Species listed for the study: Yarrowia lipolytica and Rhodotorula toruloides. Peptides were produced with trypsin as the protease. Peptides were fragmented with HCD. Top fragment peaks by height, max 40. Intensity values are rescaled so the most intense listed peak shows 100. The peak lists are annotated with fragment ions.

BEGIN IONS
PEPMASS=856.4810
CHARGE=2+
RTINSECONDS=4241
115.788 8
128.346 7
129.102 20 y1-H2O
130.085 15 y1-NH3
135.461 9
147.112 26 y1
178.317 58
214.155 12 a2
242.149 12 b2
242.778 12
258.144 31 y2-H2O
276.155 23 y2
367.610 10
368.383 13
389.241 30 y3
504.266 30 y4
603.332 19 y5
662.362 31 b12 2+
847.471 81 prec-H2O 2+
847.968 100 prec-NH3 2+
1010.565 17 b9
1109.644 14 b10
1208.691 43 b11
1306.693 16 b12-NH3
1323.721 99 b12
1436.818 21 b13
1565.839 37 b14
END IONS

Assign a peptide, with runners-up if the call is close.
QLALALRDEVVDLEK, probability 99%

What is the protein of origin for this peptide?
5-methyltetrahydropteroyltriglutamate--homocysteine S-methyltransferase (AAT19DRAFT_9825, A0A2T0A131, Rhodotorula toruloides), residues 587 to 601 (shared; other genes: 2).

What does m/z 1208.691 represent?
At m/z 1208.691 the ion is b11, which denotes the first 11 residues (QLALALRDEVV), charge 1+.